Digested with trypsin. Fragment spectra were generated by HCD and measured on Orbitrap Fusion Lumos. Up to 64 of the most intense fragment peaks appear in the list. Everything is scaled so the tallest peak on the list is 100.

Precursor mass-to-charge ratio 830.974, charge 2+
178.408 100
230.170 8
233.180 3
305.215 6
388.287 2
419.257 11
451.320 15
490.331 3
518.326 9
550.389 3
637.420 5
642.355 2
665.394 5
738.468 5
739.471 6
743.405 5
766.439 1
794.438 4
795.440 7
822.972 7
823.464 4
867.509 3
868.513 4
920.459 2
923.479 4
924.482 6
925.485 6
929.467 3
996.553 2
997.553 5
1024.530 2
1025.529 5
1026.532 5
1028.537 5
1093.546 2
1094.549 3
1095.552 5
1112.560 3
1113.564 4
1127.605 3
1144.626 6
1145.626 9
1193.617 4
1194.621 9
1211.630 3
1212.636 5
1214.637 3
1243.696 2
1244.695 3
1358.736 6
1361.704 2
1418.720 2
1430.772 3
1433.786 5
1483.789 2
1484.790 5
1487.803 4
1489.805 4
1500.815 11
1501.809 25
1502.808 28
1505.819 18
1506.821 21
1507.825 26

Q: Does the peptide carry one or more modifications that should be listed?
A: Yes. Present: a TMTpro tag on the N-terminus and a TMTpro tag on K9.

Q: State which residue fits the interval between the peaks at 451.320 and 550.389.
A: The step is 99.069; valine (V) has residue mass 99.068 and matches it.

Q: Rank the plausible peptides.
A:
  [+304.2071]-NVFEETSVK[+304.2071]: very strong

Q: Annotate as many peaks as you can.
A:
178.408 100 n/a
230.170 8 n/a
233.180 3 n/a
305.215 6 whole tag
388.287 2 n/a
419.257 11 b1
451.320 15 y1
490.331 3 a2
518.326 9 b2
550.389 3 y2
637.420 5 y3
642.355 2 n/a
665.394 5 b3
738.468 5 y4
739.471 6 n/a
743.405 5 n/a
766.439 1 a4
794.438 4 b4
795.440 7 n/a
822.972 7 n/a
823.464 4 n/a
867.509 3 y5
868.513 4 n/a
920.459 2 n/a
923.479 4 b5
924.482 6 n/a
925.485 6 n/a
929.467 3 n/a
996.553 2 y6
997.553 5 n/a
1024.530 2 b6
1025.529 5 n/a
1026.532 5 n/a
1028.537 5 n/a
1093.546 2 b7-H2O
1094.549 3 n/a
1095.552 5 n/a
1112.560 3 n/a
1113.564 4 n/a
1127.605 3 n/a
1144.626 6 n/a
1145.626 9 n/a
1193.617 4 n/a
1194.621 9 n/a
1211.630 3 n/a
1212.636 5 n/a
1214.637 3 n/a
1243.696 2 n/a
1244.695 3 n/a
1358.736 6 n/a
1361.704 2 n/a
1418.720 2 n/a
1430.772 3 n/a
1433.786 5 n/a
1483.789 2 n/a
1484.790 5 n/a
1487.803 4 n/a
1489.805 4 n/a
1500.815 11 n/a
1501.809 25 n/a
1502.808 28 n/a
1505.819 18 n/a
1506.821 21 n/a
1507.825 26 n/a

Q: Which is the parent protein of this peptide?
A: Epidermal growth factor receptor substrate 15 (EPS15, P42566), residues 755 to 763.

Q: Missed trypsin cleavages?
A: Zero.

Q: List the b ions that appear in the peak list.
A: b1, b2, b3, b4, b5 and b6.